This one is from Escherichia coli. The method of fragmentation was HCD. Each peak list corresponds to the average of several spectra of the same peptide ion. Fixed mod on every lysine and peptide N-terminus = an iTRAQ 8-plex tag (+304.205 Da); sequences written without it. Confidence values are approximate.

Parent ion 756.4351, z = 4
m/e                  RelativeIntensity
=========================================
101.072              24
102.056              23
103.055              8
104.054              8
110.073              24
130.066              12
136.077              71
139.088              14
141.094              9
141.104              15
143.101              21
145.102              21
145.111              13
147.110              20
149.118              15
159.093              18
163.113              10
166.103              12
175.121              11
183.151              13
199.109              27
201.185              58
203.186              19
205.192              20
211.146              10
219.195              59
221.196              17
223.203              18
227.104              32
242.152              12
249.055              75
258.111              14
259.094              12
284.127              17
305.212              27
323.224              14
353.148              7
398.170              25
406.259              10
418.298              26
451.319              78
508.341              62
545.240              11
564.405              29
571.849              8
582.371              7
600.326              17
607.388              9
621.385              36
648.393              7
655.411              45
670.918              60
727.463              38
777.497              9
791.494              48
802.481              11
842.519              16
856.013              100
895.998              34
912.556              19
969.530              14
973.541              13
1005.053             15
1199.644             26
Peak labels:
y1 +K	451.32
y2 +G	508.34
y3 +F	655.41
y4 +F	802.48
y6 +GN	973.54
y8 +PE	1199.64
y8(2+)	600.33
b1 +T	406.26
b3 +IE	648.39
b7(2+)	571.85
b8(2+) +V	621.39
b9(2+) +V	670.92
b10(2+) +L	727.46
b11(2+) +Q	791.49
b12(2+) +E	856.01
b13(2+) +I	912.56
internal PEG	284.13
internal PEGN	398.17
internal PEGNF	545.24
immonium Q	101.07
immonium E	102.06
tag ion	305.21
Hits:
#1 TIEQRPLVVLQEIPEGNFFGK (prob. 99%)
Modified residues: only the fixed ones | Calculated mass: 3021.7113 Da | Protein match: D-alanyl-D-alanine carboxypeptidase DacA (dacA, P0AEB2) | Residues: 369-389 | Species: Escherichia coli